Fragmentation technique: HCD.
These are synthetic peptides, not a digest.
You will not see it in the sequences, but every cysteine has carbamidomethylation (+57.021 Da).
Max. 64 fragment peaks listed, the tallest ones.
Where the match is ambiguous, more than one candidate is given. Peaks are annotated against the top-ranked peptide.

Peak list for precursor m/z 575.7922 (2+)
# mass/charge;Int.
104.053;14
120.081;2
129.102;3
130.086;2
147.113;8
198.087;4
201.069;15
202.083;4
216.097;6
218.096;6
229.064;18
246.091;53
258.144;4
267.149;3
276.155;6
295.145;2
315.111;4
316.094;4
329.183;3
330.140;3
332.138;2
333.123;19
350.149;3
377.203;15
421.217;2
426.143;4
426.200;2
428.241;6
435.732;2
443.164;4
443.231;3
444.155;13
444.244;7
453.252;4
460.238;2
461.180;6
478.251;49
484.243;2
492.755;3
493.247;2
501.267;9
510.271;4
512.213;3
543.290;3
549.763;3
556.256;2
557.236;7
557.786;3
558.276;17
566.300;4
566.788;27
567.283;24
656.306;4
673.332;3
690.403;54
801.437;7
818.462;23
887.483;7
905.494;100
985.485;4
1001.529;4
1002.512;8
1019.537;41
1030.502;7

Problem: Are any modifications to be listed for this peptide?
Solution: No, nothing to report.

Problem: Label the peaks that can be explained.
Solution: 104.053 is immonium M; 129.102 is y1-H2O; 130.086 is y1-NH3; 147.113 is y1; 198.087 is int(SQ-H2O); 202.083 is int(NS); 216.097 is int(SQ); 218.096 is a2; 229.064 is b2-NH3; 246.091 is b2; 258.144 is y2-H2O; 276.155 is y2; 315.111 is b3-H2O; 316.094 is b3-NH3; 329.183 is int(SQL); 330.140 is int(NSQ); 333.123 is b3; 377.203 is y3; 444.155 is b4-NH3; 444.244 is y8-H2O(2+); 453.252 is y8(2+); 460.238 is y4-H2O; 461.180 is b4; 478.251 is y4; 501.267 is y9-H2O(2+); 510.271 is y9(2+); 556.256 is b5-H2O; 557.236 is b5-NH3; 566.788 is p-H2O(2+); 567.283 is p-NH3(2+); 656.306 is b6-NH3; 673.332 is b6; 690.403 is y6; 801.437 is y7-NH3; 818.462 is y7; 887.483 is y8-H2O; 905.494 is y8; 1001.529 is y9-H2O; 1002.512 is y9-NH3; 1019.537 is y9

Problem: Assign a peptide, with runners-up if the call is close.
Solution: MNSQLVTTEK - 0.99

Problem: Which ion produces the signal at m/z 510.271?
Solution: At m/z 510.271 the ion is y9(2+), which denotes the last 9 residues (NSQLVTTEK), charge 2+.

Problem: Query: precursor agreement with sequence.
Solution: The expected m/z is 575.7923, making the error -0.1 ppm.

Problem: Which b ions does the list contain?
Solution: b2, b3, b4 and b6.